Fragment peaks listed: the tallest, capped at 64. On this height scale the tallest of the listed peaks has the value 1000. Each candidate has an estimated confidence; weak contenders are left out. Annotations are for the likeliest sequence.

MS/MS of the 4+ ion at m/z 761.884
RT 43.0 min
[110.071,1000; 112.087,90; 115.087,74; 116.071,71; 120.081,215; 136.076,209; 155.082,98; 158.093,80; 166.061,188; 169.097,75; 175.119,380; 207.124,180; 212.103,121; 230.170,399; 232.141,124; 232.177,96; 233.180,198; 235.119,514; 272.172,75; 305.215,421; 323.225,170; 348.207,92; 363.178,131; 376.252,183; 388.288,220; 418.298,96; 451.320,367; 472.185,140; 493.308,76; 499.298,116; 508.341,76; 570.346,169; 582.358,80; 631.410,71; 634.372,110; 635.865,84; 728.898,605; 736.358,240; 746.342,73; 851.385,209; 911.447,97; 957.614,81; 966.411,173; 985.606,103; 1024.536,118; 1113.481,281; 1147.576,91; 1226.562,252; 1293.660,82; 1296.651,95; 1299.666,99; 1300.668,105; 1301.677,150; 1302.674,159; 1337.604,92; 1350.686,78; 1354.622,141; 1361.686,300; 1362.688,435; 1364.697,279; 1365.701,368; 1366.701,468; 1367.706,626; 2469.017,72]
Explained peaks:
110.07 → immonium H
112.09 → immonium R-NH3
120.08 → immonium F
158.09 → y1-NH3
175.12 → y1
305.22 → intact tag
363.18 → internal PHQ
472.19 → internal PGMAD
493.31 → b6²⁺
570.35 → b8²⁺
635.87 → b9²⁺
728.90 → b11²⁺
736.36 → y7
746.34 → y13²⁺
851.39 → y8
957.61 → a6
966.41 → y9
985.61 → b6
1113.48 → y10
1226.56 → y11
1337.60 → y12-NH3
1354.62 → y12
Peptide candidates:
#1 (+304.21)-RIPVSQPGMADPHQLFDDTSSAQSR: 98%
Mods: a TMTpro tag on the N-terminus
Share of listed intensity explained: 40%
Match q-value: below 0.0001
From protein: Protein YIF1B (YIF1B, Q5BJH7)
Location: 24-48
Neutral mass: 3043.507 Da

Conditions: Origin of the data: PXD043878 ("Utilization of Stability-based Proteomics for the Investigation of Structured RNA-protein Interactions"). The sample material stems from Homo sapiens. The sample: strain: LNCaP; material: nuclear lysate. Proteins were proteolysed with trypsin. These are HCD spectra acquired on Orbitrap Exploris 480.